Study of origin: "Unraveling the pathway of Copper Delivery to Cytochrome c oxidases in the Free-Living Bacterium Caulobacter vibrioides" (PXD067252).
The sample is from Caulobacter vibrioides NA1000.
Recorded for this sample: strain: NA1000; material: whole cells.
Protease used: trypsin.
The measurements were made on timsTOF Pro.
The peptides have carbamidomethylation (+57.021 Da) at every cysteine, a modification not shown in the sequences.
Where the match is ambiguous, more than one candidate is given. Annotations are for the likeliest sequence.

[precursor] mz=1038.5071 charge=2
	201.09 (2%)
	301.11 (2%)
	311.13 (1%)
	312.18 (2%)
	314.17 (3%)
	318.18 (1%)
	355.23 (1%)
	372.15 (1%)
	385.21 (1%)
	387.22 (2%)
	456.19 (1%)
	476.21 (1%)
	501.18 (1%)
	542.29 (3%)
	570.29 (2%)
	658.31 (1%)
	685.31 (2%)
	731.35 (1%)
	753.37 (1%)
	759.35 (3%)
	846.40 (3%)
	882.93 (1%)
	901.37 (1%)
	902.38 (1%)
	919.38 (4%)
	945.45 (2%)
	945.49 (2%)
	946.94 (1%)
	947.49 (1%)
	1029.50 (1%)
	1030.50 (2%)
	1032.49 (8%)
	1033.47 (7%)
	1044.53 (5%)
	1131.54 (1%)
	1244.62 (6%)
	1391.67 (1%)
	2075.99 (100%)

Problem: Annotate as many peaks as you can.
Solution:
mz,ion
312.18,y2
658.31,y5
759.35,y6
919.38,y7
1131.54,y9
1244.62,y10
846.40,y15²⁺
314.17,b3
385.21,b4
570.29,b7
685.31,b8
945.45,b10
1044.53,b11
901.37,y7-H2O
542.29,a7
1029.50,parent-H2O²⁺
2075.99,parent

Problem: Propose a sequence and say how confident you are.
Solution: ALEAGGADFLVLCTNTMHR (very high, 99%)

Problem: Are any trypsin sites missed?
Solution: No site was missed.

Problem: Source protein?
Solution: Aspartate racemase (CCNA_03387, A0A0H3CBG5), residues 73 to 91.

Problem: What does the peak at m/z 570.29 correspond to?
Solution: The ion at m/z 570.29 is b7, corresponding to the first 7 residues (ALEAGGA), charge 1+.

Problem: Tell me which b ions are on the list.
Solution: b3, b4, b7, b8, b10 and b11.